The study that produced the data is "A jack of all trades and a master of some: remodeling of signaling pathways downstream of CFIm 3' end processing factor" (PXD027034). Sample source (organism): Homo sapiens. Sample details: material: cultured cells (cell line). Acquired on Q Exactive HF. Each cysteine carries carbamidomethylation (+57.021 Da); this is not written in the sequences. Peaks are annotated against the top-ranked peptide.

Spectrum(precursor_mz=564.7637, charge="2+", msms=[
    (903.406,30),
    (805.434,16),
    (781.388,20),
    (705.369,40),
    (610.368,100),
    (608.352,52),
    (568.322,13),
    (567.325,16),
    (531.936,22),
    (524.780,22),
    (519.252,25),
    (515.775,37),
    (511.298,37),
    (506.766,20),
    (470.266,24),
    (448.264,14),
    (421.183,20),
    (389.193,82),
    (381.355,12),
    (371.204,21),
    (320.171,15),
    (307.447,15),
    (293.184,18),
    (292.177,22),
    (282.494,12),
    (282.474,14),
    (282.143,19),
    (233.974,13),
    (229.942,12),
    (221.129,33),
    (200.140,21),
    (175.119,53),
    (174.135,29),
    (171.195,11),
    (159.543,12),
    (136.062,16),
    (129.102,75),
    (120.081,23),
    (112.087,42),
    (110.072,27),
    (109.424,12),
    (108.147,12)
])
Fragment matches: nothing assigned
Assignment: no confident match
Measured neutral mass: 1127.513 Da